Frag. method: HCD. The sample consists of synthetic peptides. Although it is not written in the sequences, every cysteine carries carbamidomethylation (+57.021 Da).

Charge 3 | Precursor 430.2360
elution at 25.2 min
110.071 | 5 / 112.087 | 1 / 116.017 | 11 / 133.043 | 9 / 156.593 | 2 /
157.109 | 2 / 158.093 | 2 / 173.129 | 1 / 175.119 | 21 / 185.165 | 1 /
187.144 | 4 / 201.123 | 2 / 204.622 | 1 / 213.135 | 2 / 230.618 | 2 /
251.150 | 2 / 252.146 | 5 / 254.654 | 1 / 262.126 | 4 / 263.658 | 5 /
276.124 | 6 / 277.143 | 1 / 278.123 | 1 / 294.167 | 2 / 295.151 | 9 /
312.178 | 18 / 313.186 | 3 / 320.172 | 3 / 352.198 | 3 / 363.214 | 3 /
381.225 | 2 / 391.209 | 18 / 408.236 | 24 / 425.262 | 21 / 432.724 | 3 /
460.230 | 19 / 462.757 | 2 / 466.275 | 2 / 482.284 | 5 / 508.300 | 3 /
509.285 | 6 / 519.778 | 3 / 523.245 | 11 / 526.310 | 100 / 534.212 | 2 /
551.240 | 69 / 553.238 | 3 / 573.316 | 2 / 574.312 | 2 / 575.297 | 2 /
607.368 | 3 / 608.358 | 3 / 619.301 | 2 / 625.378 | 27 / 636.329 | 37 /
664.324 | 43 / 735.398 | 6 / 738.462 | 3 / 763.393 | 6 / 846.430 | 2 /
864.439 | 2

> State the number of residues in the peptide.
Peptide length = 10 residues.

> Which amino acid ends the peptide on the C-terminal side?
Arginine (R).

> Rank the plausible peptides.
RYACLVTLHR
Confidence: 0.99

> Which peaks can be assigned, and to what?
175.119 = y1, 312.178 = y2, 156.593 = y2(2+), 425.262 = y3, 213.135 = y3(2+), 526.310 = y4, 263.658 = y4(2+), 625.378 = y5, 738.462 = y6, 320.172 = b2, 391.209 = b3, 551.240 = b4, 276.124 = b4(2+), 664.324 = b5, 763.393 = b6, 864.439 = b7, 432.724 = b7(2+), 157.109 = y1-H2O, 158.093 = y1-NH3, 294.167 = y2-H2O, 295.151 = y2-NH3, 408.236 = y3-NH3, 204.622 = y3-NH3(2+), 508.300 = y4-H2O, 509.285 = y4-NH3, 254.654 = y4-H2O(2+), 607.368 = y5-H2O, 534.212 = b4-NH3, 846.430 = b7-H2O, 363.214 = a3, 523.245 = a4, 636.329 = a5, 735.398 = a6, 173.129 = int VT-CO, 201.123 = int VT, 251.150 = int LH, 352.198 = int TLH, 110.071 = imm H, 112.087 = imm R-NH3, 133.043 = imm C(cam)

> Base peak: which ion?
The peak at m/z 526.310 belongs to y4, i.e. the last 4 residues (TLHR), charge 1+.

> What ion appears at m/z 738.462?
Ion y6 is the peak at m/z 738.462: the last 6 residues (LVTLHR), charge 1+.

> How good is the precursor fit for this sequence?
Computed m/z 430.2363, giving -0.7 ppm error.